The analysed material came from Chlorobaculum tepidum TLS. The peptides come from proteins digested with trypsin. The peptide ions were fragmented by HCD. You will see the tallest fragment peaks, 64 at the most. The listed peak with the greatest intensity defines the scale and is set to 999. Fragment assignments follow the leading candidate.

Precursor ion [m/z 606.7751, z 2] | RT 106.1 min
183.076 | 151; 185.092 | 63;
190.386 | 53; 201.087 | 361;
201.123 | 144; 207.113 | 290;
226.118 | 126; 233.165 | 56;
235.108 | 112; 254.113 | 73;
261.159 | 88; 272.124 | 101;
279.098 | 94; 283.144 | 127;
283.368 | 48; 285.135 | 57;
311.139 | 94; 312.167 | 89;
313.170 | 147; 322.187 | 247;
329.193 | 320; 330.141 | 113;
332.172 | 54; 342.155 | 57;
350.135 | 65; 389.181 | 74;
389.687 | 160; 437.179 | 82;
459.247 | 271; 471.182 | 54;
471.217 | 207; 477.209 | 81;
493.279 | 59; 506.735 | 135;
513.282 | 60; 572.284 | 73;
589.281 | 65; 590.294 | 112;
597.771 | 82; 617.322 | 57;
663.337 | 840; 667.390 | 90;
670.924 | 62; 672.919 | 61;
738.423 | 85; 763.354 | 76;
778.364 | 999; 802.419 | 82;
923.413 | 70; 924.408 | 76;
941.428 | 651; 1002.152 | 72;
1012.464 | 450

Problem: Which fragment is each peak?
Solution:
183.076 → b2-H2O+
201.087 → b2+
207.113 → internal AY-CO
235.108 → internal AY
254.113 → b3-H2O+
272.124 → b3+
279.098 → internal YD
285.135 → internal FH
322.187 → y2+
332.172 → y5++
342.155 → internal GFH
350.135 → internal AYD
389.687 → y6++
437.179 → b8-H2O++
459.247 → y3+
471.217 → y7++
506.735 → y8++
597.771 → prec-H2O++
663.337 → y5+
778.364 → y6+
923.413 → y7-H2O+
924.408 → y7-NH3+
941.428 → y7+
1012.464 → y8+

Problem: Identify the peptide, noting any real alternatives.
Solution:
1. EAAYDGFHFR, probability 0.99